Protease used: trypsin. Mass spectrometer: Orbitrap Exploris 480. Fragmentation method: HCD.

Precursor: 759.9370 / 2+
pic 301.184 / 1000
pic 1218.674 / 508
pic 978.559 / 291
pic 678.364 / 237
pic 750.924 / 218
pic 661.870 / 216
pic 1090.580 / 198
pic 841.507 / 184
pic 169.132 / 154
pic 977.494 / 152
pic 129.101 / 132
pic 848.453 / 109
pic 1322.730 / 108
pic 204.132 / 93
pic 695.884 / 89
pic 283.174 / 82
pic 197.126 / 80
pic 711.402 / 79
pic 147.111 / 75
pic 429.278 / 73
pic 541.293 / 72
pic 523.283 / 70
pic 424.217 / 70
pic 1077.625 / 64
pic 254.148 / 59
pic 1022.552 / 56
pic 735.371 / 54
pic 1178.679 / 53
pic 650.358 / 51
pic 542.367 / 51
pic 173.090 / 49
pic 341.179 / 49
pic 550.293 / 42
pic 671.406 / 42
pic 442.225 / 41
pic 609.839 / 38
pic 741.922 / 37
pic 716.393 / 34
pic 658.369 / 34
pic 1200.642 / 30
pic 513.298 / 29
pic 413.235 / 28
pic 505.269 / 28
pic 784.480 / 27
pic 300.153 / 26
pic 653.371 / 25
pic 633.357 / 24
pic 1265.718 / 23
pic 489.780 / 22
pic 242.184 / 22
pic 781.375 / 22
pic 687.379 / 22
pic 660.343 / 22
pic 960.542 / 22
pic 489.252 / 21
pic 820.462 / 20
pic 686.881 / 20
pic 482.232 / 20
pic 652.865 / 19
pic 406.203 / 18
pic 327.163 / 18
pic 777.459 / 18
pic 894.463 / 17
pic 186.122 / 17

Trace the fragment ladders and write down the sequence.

Precursor neutral mass is 1517.859 Da (m/z 759.9370, charge state 2+).

y ladder (C-terminus first), start = water + proton (19.018):
y1 147.111: +128.093 = K
y2 204.132: +57.021 = G
y3 301.184: +97.052 = P
y4 429.278: +128.094 = K
y6 671.406: +242.128 = a gap that fits E + L/I, or K + N (order open)
y7 784.480: +113.074 = L/I
y8 841.507: +57.027 = G
y9 978.559: +137.052 = H
y10 1077.625: +99.066 = V
y11 1178.679: +101.054 = T
y12 1265.718: +87.039 = S
y13 1322.730: +57.012 = G
Between the last y ion and the whole peptide (MH+): 196.14 = a gap that fits P + V (order open)

b series, reading in from the N-terminus, initial value a proton (1.007):
b2 197.126: +196.119 = a gap that fits P + V (order open)
b3 254.148: +57.022 = G
b4 341.179: +87.031 = S
b5 442.225: +101.046 = T
b6 541.293: +99.068 = V
b8 735.371: +194.078 = a gap that fits G + H (order open)
b9 848.453: +113.082 = L/I
b10 977.494: +129.041 = E
b11 1090.580: +113.086 = L/I
b12 1218.674: +128.094 = K
From: last b ion; to: whole peptide (MH+ - H2O); difference: 282.18 = unidentified residues

These singly charged ions give only part of the sequence: (196.119 Da)GSTVHGLELKPGK. L = Leu or Ile.

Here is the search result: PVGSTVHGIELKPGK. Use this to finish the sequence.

Gap 196.119 -> PV (196.121)
Calculated mass 1517.857 Da; observed 1517.859 Da.

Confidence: almost certain
Peak identities: 147.111: y1 | 204.132: y2 | 301.184: y3 | 429.278: y4 | 671.406: y6 | 784.480: y7 | 841.507: y8 | 978.559: y9 | 489.780: y9^2 | 1077.625: y10 | 1178.679: y11 | 1265.718: y12 | 633.357: y12^2 | 1322.730: y13 | 661.870: y13^2 | 711.402: y14^2 | 197.126: b2 | 254.148: b3 | 341.179: b4 | 442.225: b5 | 541.293: b6 | 735.371: b8 | 848.453: b9 | 977.494: b10 | 489.252: b10^2 | 1090.580: b11 | 1218.674: b12 | 609.839: b12^2 | 658.369: b13^2 | 686.881: b14^2 | 129.101: y1-H2O | 186.122: y2-H2O | 283.174: y3-H2O | 652.865: y13-H2O^2 | 424.217: b5-H2O | 523.283: b6-H2O | 660.343: b7-H2O | 169.132: a2 | 513.298: a6 | 820.462: a9 | 750.924: prec-H2O^2 | 242.184: int LK | 300.153: int GIE | 413.235: int GIEL | 653.371: y13-H2O^2 isotope | 687.379: b14^2 isotope